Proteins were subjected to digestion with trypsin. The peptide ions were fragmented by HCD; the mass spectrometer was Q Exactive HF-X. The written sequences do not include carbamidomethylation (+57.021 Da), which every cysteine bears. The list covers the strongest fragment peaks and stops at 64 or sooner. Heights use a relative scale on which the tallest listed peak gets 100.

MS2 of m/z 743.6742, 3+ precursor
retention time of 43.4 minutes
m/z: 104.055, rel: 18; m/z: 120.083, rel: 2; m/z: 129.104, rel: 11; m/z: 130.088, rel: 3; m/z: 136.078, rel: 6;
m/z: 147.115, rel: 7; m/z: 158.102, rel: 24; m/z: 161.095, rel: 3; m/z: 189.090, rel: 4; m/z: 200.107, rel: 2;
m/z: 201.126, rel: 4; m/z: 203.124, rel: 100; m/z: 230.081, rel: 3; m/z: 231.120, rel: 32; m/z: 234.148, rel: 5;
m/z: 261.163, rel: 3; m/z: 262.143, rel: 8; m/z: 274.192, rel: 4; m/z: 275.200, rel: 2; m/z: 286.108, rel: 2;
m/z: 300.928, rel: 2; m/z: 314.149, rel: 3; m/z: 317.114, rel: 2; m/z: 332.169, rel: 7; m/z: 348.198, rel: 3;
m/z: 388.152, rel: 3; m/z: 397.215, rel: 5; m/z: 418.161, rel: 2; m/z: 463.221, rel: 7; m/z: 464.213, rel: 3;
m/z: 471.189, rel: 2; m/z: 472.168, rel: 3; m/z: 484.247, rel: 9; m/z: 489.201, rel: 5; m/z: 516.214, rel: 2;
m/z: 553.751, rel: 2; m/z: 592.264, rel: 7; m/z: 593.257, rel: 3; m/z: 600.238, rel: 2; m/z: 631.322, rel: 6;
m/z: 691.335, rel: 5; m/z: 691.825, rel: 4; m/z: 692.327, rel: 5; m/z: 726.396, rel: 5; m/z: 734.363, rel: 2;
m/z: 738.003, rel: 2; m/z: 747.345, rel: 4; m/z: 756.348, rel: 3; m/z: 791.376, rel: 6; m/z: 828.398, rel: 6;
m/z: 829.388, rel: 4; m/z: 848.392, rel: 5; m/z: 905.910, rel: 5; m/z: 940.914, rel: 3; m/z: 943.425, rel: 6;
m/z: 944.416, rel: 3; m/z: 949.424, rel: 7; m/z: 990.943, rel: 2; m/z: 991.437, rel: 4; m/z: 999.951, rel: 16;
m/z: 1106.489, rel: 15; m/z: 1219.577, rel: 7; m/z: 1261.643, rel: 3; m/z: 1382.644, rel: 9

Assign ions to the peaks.
- 147.115: y1
- 262.143: y2
- 463.221: y4
- 592.264: y5
- 691.335: y6
- 828.398: y7
- 943.425: y8
- 1106.489: y9
- 553.751: y9^2+
- 1219.577: y10
- 1382.644: y11
- 691.825: y11^2+
- 791.376: y13^2+
- 848.392: y14^2+
- 905.910: y15^2+
- 949.424: y16^2+
- 999.951: y17^2+
- 231.120: b2
- 332.169: b3
- 129.104: y1-18
- 130.088: y1-17
- 747.345: y12-17^2+
- 940.914: y16-17^2+
- 990.943: y17-18^2+
- 991.437: y17-17^2+
- 516.214: b5-18
- 203.124: a2
- 738.003: precursor-17^3+
- 161.095: int. TS-28
- 189.090: int. TS
- 200.107: int. AQ
- 201.126: int. VT
- 230.081: int. DN
- 314.149: int. NAQ
- 317.114: int. SDN
- 388.152: int. SDNA
- 418.161: int. TSDN
- 104.055: Imm-M
- 136.078: Imm-Y
- 692.327: y11^2+ iso1

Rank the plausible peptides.
MVTSDNAQYIYDHVESNDK
Assignment confidence: almost certain, 99%

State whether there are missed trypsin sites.
There are none.

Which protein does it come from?
Carboxylesterase (CNY62_07980, A0A1D2LWU7, Brochothrix thermosphacta), residues 194 to 212 (shared; other genes: 1).

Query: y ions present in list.
y1, y2, y4, y5, y6, y7, y8, y9, y10, y11, y13, y14, y15, y16 and y17.